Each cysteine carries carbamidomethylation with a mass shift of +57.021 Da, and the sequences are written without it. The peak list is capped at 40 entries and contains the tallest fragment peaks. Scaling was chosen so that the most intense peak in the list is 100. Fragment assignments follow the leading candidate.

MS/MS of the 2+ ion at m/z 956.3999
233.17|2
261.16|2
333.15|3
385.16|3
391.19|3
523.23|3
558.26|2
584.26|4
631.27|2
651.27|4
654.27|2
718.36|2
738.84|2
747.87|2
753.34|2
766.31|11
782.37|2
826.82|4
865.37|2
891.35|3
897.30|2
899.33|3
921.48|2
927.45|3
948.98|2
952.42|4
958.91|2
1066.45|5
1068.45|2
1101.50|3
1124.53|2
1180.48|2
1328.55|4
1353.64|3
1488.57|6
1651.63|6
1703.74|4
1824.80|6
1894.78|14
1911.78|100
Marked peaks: y3 = 391.19 | y5 = 651.27 | y6 = 766.31 | y7 = 865.37 | y8 = 952.42 | y9 = 1066.45 | y11 = 1328.55 | y12 = 1488.57 | y13 = 1651.63 | b2 = 261.16 | b4 = 584.26 | a2 = 233.17
ID: FLYCDFNSVDEMDTR
Confidence in the match: 99%
Other contenders: none close
PTMs: only the fixed ones
Share of listed intensity explained: 22%
Protein's organism: Flavobacterium johnsoniae
Precursor neutral mass: 1910.785 Da
Stretches of unproven order: F1-L2, D5-F6, E11-M12, D13-R15

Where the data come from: This one is from Flavobacterium johnsoniae. Proteins were digested with trypsin. MS/MS acquired on timsTOF Pro.